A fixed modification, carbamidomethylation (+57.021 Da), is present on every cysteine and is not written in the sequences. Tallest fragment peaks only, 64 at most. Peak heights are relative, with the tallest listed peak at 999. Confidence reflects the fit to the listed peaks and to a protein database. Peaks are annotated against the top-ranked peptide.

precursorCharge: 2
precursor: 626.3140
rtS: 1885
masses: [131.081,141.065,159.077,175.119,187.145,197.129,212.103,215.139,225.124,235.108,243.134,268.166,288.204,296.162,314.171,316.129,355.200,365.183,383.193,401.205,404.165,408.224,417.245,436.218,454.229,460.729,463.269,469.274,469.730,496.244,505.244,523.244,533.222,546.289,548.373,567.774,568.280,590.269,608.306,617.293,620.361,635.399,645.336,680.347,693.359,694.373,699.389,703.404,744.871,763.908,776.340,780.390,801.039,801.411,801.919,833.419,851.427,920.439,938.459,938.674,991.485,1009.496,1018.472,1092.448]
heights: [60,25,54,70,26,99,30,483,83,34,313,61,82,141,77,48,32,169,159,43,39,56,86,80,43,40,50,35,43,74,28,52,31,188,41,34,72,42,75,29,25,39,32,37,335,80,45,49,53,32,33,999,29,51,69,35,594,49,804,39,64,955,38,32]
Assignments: y1 (175.119), y2 (288.204), y3 (417.245), y4 (546.289), y5 (693.359), y6 (780.390), y7 (851.427), y8 (938.459), y8++ (469.730), y9 (1009.496), b2 (243.134), b3 (314.171), b4 (401.205), y7-H2O (833.419), y8-H2O++ (460.729), y9-H2O (991.485), y9-H2O++ (496.244), b2-H2O (225.124), b3-H2O (296.162), b4-H2O (383.193), b5-H2O (454.229), a2 (215.139), internal-AS-CO (131.081), internal-AS-H2O (141.065), internal-AS (159.077), internal-SF (235.108)
Best candidate: ELASASFEELR, 99%
Formula: C54H86N14O20 | Matched intensity: 76% | Bonds covered: 9 of 10 | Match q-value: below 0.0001 | Protein's organism: Ferrimicrobium acidiphilum | Stretches of unproven order: E1-L2

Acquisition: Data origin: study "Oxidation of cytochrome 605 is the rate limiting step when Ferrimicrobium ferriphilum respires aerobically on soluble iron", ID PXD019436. Sampled organism(s): Ferrimicrobium acidiphilum DSM 19497. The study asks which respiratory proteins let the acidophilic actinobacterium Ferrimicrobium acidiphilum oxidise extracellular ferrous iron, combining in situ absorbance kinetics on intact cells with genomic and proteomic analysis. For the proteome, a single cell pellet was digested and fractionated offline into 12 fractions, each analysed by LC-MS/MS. Experimental condition: strain: DSM 19497; material: cells. Digestion enzyme: trypsin. Spectra were recorded on Orbitrap Fusion using HCD fragmentation.